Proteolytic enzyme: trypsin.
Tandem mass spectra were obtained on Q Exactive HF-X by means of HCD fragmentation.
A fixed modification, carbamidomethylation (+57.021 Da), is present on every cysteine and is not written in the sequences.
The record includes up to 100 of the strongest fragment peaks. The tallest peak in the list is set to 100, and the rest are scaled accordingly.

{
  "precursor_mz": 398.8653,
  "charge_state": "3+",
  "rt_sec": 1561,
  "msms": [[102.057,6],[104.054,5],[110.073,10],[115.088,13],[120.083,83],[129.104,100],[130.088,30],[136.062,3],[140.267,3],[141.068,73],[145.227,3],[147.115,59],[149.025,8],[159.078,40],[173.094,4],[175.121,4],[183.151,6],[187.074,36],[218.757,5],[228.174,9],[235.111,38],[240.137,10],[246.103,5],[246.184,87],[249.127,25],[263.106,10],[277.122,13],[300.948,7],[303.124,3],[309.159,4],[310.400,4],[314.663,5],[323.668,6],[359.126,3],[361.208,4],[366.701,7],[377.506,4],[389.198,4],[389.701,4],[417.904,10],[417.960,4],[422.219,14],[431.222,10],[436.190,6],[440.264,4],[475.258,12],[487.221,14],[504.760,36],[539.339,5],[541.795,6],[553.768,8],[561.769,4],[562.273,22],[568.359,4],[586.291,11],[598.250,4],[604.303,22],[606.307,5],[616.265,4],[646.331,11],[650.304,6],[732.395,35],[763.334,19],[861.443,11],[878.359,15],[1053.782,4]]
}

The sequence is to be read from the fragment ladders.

Charge 3+ and m/z 398.8653 put the neutral mass of the precursor at 1193.574 Da.

The y ladder begins at 19.018 (water plus a proton) and is read from the C-terminus:
y1 147.115: +128.097 = K
y2 246.184: +99.069 = V
y3 361.208: +115.024 = D
y4 475.258: +114.050 = N
y5 604.303: +129.045 = E
y6 732.395: +128.092 = K
y7 861.443: +129.048 = E
Last y ion to MH+: 333.14 = possibly F + W (order not shown)

The steps fix [333.14 Da]EKENDVK, where a mass stands for residues that they leave open.

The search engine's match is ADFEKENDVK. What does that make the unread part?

333.14 Da is ADF, whose residues add up to 333.132.
Peptide mass: 1193.556 Da (calculated).

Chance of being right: 99%
Peaks accounted for: 147.12 y1 +K | 246.18 y2 +V | 361.21 y3 +D | 475.26 y4 +N | 604.30 y5 +E | 732.40 y6 +K | 366.70 y6 2+ | 861.44 y7 +E | 431.22 y7 2+ | 504.76 y8 2+ +F | 562.27 y9 2+ +D | 187.07 b2 +AD | 129.10 y1-H2O | 130.09 y1-NH3 | 228.17 y2-H2O | 586.29 y5-H2O | 422.22 y7-H2O 2+ | 553.77 y9-NH3 2+ | 159.08 a2 | 235.11 int(DF-CO) | 249.13 int(FE-CO) | 263.11 int(DF) | 277.12 int(FE) | 359.13 int(END) | 487.22 int(KEND) | 102.06 immonium E | 120.08 immonium F